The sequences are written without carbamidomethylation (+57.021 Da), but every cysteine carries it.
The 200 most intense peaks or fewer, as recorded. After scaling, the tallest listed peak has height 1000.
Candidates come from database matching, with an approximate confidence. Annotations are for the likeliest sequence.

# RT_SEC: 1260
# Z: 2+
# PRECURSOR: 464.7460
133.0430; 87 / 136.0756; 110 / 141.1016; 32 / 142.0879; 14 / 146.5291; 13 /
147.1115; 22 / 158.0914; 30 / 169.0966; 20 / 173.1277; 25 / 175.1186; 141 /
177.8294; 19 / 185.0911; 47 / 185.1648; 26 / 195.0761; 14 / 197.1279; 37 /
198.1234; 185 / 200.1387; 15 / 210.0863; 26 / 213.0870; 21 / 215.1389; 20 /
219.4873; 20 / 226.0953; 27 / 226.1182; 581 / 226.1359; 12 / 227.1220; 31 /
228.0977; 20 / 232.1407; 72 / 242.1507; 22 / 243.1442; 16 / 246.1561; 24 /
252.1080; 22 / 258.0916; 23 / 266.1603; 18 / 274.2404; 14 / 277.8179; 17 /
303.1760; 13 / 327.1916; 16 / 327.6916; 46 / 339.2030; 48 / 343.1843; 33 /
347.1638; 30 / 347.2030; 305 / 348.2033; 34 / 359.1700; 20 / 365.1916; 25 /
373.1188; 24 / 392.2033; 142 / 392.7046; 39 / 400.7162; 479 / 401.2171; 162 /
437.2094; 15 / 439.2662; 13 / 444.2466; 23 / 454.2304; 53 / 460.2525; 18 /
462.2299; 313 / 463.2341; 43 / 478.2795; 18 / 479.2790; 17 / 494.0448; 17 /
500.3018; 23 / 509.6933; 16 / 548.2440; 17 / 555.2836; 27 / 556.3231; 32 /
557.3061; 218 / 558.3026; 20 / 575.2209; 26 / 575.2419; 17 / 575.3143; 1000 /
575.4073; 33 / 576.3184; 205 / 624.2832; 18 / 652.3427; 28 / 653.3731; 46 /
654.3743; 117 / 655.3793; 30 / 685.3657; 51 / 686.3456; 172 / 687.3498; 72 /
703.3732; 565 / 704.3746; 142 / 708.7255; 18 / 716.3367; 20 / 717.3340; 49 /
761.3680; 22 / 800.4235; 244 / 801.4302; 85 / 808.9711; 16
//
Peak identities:
175.12 → y_1
246.16 → y_2
347.20 → y_3
462.23 → y_4
575.31 → y_5
703.37 → y_6
800.42 → y_7
400.72 → y_7++
226.12 → b_3
158.09 → y_1-NH3
557.31 → y_5-H2O
685.37 → y_6-H2O
686.35 → y_6-NH3
343.18 → y_6-H2O++
392.20 → y_7-NH3++
198.12 → a_3
141.10 → AP-CO internal
169.10 → AP internal
242.15 → QL internal
339.20 → PQL internal
454.23 → PQLD internal
227.12 → b_3 isotope
348.20 → y_3 isotope
392.70 → y_7-NH3++ isotope
401.22 → y_7++ isotope
463.23 → y_4 isotope
576.32 → y_5 isotope
687.35 → y_6-NH3 isotope
704.37 → y_6 isotope
801.43 → y_7 isotope
Rank 1: GAPQLDTAR
P(correct): 99%
Other candidates: n/a
Calculated monoisotopic mass: 927.4774 Da | Explained intensity: 77% | Precursor neutral mass: 927.477 Da | Stretches of unproven order: G1-A2

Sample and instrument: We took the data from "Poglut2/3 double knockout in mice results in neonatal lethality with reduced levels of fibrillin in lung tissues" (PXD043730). The sample was sourced from Mus musculus. The enzyme used for digestion was trypsin. Recorded with HCD fragmentation (instrument: Q Exactive).